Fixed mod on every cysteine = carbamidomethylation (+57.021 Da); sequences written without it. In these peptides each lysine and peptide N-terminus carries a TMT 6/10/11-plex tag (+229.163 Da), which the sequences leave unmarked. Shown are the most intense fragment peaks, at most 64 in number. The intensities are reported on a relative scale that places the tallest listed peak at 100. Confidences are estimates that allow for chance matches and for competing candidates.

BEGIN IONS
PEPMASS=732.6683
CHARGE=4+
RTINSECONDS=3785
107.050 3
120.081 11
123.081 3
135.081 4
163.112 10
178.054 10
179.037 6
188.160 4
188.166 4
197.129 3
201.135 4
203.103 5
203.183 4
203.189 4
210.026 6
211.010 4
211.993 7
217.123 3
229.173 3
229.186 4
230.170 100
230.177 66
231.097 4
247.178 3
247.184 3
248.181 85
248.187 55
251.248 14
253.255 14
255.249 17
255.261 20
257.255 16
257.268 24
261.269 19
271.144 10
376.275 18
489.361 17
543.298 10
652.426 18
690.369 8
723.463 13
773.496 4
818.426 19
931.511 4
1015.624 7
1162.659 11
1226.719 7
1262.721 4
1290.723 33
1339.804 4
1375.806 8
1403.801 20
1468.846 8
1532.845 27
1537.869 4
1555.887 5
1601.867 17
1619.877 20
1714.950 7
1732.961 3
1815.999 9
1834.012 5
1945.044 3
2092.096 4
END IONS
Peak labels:
y1: 376.275
y2: 489.361
y3: 652.426
y4: 723.463
b3: 773.496
b5: 1015.624
b6: 1162.659
b7: 1290.723
b8: 1403.801
b9: 1532.845
b10: 1619.877
b11: 1732.961
b12: 1834.012
b14: 2092.096
b7-CH4SO: 1226.719
b8-CH4SO: 1339.804
b9-CH4SO: 1468.846
b10-CH4SO: 1555.887
b10-H2O: 1601.867
b11-H2O: 1714.950
b12-H2O: 1815.999
b13-H2O: 1945.044
a7: 1262.721
a8: 1375.806
cleaved tag: 230.170
Assignment: KADLEM[Oxidation]QIESLTEELAYLK - 0.99
Elemental formula: C122[13C]12H222N25[15N]3O41S
Bonds covered: 14 of 18
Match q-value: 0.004
Protein match: Keratin, type I cytoskeletal 10 (KRT10, P13645)
Protein positions: 266-284
Measured neutral mass: 2926.644 Da
Order not fixed by the main ion series: K1-D3, L4-E5

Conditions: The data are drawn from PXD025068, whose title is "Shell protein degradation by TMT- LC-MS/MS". Sample organism: Spondylus gaederopus. Sample details: material: shell powder; extract: intracrystalline proteins, acid-soluble and acid-insoluble matrix combined; treatment: artificial ageing by heating at 110 °C; tmt channels: heating times 0, 1, 2, 4, 8, 16, 24, 48, 96, 240 h plus blank. Protease for the digest: trypsin. What were the spectra measured on? Q Exactive HF.